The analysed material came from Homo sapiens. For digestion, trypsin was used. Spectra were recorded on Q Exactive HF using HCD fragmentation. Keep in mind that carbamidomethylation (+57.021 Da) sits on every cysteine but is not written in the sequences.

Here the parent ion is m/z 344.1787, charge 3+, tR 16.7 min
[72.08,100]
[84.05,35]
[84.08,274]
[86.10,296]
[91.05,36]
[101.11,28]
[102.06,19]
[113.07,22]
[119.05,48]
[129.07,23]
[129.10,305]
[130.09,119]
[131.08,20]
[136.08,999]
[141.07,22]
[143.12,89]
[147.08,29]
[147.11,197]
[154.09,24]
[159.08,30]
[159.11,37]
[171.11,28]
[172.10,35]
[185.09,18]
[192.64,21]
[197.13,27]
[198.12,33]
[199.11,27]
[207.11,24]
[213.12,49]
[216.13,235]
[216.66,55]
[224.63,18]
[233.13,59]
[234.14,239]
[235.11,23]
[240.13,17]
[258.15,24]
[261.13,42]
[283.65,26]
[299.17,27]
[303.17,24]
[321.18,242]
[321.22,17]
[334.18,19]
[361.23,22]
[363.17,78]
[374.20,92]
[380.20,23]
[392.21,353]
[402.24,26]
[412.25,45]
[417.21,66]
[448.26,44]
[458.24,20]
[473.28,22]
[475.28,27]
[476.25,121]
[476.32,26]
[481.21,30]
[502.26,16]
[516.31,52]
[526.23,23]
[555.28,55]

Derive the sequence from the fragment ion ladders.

At charge 3+, a precursor m/z of 344.1787 gives a neutral mass of 1029.514 Da.

y series read C-terminus first; origin at water plus a proton (19.018):
y1 147.11: +128.09 = K
y2 234.14: +87.03 = S
y3 321.18: +87.04 = S
y4 392.21: +71.03 = A
y5 555.28: +163.07 = Y
Whole peptide (MH+) minus the last y ion: 475.24 = unidentified residues

In the b series, reading runs from the N-terminus and begins at a proton (1.007):
b2 216.13: +215.12 = a gap that fits K + S (order open)
b3 363.17: +147.04 = M(+15.99)
b4 476.25: +113.08 = L/I

Partial sequence: <gap 215.12>M[Oxidation]LYASSK. L is written for L/I.

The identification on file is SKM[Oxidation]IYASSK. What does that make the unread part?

SK accounts for the 215.12 gap (calc. 215.127).
Peptide mass: 1029.516 Da (calculated).

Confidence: near certain, 99%
Identified fragments: 147.11 [y(1)], 234.14 [y(2)], 321.18 [y(3)], 392.21 [y(4)], 555.28 [y(5)], 216.13 [b(2)], 363.17 [b(3)], 476.25 [b(4)], 129.10 [y(1)-H2O], 130.09 [y(1)-NH3], 303.17 [y(3)-H2O], 374.20 [y(4)-H2O], 198.12 [b(2)-H2O], 199.11 [b(2)-NH3], 299.17 [b(3)-CH4SO], 412.25 [b(4)-CH4SO], 458.24 [b(4)-H2O], 448.26 [a(4)], 131.08 [AS-CO internal], 141.07 [AS-H2O internal], 159.08 [AS internal], 207.11 [YA-CO internal], 233.13 [M[Oxidation]I-CO internal], 235.11 [YA internal], 261.13 [M[Oxidation]I internal], 84.08 [imm K-NH3], 86.10 [imm L/I], 101.11 [imm K], 136.08 [imm Y]